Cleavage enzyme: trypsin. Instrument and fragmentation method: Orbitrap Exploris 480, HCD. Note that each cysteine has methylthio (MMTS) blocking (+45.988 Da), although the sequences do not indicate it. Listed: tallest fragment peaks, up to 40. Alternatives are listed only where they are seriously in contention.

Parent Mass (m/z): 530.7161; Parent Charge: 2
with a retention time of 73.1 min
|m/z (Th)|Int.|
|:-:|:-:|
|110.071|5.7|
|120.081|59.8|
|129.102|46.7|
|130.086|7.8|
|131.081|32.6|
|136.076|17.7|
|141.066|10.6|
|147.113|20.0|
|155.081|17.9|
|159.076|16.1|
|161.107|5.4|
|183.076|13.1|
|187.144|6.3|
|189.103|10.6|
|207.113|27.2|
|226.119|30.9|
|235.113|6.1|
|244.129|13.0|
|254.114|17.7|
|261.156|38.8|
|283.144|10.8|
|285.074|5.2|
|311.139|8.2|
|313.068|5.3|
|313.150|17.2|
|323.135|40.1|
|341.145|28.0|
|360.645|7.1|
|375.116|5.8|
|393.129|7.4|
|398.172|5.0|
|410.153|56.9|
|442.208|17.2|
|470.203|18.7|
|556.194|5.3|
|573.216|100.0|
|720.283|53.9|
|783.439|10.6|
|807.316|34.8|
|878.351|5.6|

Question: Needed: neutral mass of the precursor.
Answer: 1059.418 Da, calculated as (m/z − 1.00728) × 2.

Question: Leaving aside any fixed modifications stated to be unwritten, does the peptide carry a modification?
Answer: Yes, the peptide has cyclisation to pyroglutamate on the N-terminus.

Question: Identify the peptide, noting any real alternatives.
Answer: {"[Gln->pyro-Glu]-QAASFYCNK": 0.99}

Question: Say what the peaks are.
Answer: 573.216 (y4) | 120.081 (immonium F) | 410.153 (y3) | 720.283 (y5) | 129.102 (y1-H2O) | 323.135 (b4-H2O) | 261.156 (y2) | 807.316 (y6) | 131.081 (internal AS-CO) | 226.119 (a3) | 341.145 (b4) | 147.113 (y1) | 470.203 (b5-H2O) | 155.081 (a2) | 254.114 (b3) | 136.076 (immonium Y) | 313.150 (a4) | 159.076 (internal AS) | 183.076 (b2) | 244.129 (y2-NH3) | 283.144 (internal FY-CO) | 141.066 (internal AS-H2O) | 311.139 (internal FY) | 130.086 (y1-NH3) | 393.129 (y3-NH3) | 360.645 (y5++) | 878.351 (y7) | 556.194 (y4-NH3) | 313.068 (internal YC) | 285.074 (internal YC-CO) | 398.172 (internal SFY)

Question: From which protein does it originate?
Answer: 4-hydroxyphenylpyruvate dioxygenase (Hpd, P32755), residues 31 to 39.

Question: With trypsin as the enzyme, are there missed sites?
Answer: The peptide contains none.

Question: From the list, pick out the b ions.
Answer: b2, b3 and b4.